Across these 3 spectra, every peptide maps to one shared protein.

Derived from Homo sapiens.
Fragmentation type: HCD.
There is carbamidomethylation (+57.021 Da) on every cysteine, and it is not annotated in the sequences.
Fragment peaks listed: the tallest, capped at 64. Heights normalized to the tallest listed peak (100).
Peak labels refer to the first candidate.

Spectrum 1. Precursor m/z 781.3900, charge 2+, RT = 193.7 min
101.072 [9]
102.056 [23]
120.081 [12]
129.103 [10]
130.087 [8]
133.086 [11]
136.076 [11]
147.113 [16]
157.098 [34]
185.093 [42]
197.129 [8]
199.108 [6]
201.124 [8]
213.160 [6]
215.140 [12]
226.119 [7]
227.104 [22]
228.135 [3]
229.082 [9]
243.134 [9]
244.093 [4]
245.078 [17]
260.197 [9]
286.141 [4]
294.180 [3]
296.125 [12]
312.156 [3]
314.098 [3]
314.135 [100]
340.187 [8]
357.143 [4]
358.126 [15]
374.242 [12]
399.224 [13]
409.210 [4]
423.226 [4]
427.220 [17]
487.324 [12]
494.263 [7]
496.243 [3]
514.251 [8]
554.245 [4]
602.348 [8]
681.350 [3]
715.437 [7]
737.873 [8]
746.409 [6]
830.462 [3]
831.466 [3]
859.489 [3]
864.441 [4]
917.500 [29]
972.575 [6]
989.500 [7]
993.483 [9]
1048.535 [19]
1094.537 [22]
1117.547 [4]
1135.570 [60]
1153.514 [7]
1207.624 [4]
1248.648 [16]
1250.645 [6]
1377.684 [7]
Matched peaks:
147.113	y1
260.197	y2
374.242	y3
487.324	y4
602.348	y5
715.437	y6
830.462	y7
917.500	y8
1048.535	y9
1135.570	y10
1248.648	y11
1377.684	y12
737.873	y13^2
185.093	b2
314.135	b3
427.220	b4
514.251	b5
129.103	y1-H2O
130.087	y1-NH3
1117.547	y10-H2O
296.125	b3-H2O
409.210	b4-H2O
496.243	b5-H2O
157.098	a2
286.141	a3
399.224	a4
199.108	internal PQ[Deamidated]-CO
201.124	internal IS
215.140	internal Q[Deamidated]I-CO
227.104	internal PQ[Deamidated]
228.135	internal LN
243.134	internal Q[Deamidated]I
340.187	internal PQ[Deamidated]I
Peptide: SPQ[Deamidated]ISMSDIDLNLK (99%)

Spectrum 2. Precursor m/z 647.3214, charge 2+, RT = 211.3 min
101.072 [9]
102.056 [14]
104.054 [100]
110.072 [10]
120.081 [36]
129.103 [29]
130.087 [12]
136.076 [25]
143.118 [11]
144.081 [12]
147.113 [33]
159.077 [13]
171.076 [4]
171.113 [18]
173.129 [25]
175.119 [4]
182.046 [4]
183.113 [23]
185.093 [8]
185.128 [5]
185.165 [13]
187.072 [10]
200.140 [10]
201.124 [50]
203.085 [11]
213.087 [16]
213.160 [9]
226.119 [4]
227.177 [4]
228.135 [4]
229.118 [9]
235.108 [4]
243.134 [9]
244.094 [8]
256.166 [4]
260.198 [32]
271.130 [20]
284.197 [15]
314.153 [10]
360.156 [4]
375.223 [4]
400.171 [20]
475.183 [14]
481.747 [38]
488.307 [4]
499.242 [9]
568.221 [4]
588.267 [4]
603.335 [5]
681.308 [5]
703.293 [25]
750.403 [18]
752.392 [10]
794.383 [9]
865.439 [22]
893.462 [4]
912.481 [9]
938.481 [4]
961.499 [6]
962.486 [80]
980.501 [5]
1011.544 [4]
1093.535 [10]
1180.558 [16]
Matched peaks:
147.113	y1
260.198	y2
375.223	y3
488.307	y4
603.335	y5
750.403	y6
865.439	y7
962.486	y8
481.747	y8^2
1093.535	y9
1180.558	y10
201.124	b2
129.103	y1-H2O
130.087	y1-NH3
183.113	b2-H2O
314.153	b3-H2O
173.129	a2
185.093	internal PD-CO
213.087	internal PD
229.118	internal DL
360.156	internal PDF
475.183	internal PDFD
588.267	internal PDFDL
703.293	internal PDFDLN[Deamidated]
104.054	imm M
120.081	imm F
Peptide: ISMPDFDLN[Deamidated]LK (99%)

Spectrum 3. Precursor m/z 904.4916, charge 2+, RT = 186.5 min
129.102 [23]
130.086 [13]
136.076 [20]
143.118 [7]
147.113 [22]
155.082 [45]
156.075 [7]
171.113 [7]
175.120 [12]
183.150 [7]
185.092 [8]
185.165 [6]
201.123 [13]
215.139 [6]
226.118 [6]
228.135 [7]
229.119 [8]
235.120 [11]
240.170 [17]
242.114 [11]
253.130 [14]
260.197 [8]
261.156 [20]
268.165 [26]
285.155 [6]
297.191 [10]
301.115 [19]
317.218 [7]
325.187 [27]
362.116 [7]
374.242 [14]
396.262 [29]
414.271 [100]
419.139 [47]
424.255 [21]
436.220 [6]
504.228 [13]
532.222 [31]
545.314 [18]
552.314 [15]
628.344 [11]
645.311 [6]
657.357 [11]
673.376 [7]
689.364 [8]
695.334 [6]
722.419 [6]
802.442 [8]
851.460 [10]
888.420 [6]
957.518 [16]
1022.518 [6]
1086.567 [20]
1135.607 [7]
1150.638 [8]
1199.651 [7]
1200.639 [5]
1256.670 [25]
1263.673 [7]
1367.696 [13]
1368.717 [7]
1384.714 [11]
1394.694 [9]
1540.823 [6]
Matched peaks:
147.113	y1
260.197	y2
317.218	y3
414.271	y4
545.314	y5
673.376	y6
957.518	y9
1086.567	y10
1199.651	y11
1256.670	y12
1384.714	y13
1540.823	y15
155.082	b2
268.165	b3
325.187	b4
424.255	b5
552.314	b6
722.419	b8
851.460	b9
1022.518	b11
1135.607	b12
1263.673	b13
1394.694	b14
129.102	y1-H2O
130.086	y1-NH3
396.262	y4-H2O
1367.696	y13-NH3
240.170	a3
297.191	a4
143.118	internal GI-CO
171.113	internal GI
228.135	internal VQ
285.155	internal GVQ
301.115	internal EGN
Peptide: PGIGVQGLEGNLQMPGIK (99%)

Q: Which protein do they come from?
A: Neuroblast differentiation-associated protein AHNAK (AHNAK, Q09666).